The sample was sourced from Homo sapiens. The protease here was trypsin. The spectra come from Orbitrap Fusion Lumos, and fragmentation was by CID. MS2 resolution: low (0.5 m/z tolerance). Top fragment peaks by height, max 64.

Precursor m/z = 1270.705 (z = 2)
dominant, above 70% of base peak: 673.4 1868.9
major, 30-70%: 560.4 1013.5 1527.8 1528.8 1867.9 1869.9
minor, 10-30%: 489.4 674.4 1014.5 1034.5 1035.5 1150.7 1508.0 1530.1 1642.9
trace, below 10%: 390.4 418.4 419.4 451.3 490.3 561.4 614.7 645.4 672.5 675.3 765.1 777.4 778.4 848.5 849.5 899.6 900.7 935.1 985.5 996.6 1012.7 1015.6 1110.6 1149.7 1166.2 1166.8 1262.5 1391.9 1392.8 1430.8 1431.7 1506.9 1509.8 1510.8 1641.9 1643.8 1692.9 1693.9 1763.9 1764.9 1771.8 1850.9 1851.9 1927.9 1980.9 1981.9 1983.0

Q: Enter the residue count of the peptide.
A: Length: 17 residues.

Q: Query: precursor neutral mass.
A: Applying (m/z − 1.00728) × 2 yields 2539.395 Da.

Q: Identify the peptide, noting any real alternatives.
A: (+304.21)-LAALPENPPAIDWAYYK(+304.21) (prob. 99%)

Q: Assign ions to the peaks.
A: 390.4 [a1]; 418.4 [b1]; 419.4 [b1 M+1]; 451.3 [y1]; 489.4 [b2]; 490.3 [b2 M+1]; 560.4 [b3]; 561.4 [b3 M+1]; 645.4 [a4]; 673.4 [b4]; 674.4 [b4 M+1]; 777.4 [y3]; 778.4 [y3 M+1]; 848.5 [y4]; 849.5 [y4 M+1]; 899.6 [b6]; 900.7 [b6 M+1]; 985.5 [a7]; 996.6 [b7-17]; 1013.5 [b7]; 1034.5 [y5]; 1110.6 [b8]; 1149.7 [y6]; 1391.9 [b11]; 1392.8 [b11 M+1]; 1430.8 [y9]; 1506.9 [b12]; 1509.8 [y10-18]; 1510.8 [y10-17]; 1527.8 [y10]; 1641.9 [y11]; 1692.9 [b13]; 1763.9 [b14]; 1850.9 [y13-17]; 1851.9 [y13-17 M+1]; 1867.9 [y13]; 1980.9 [y14]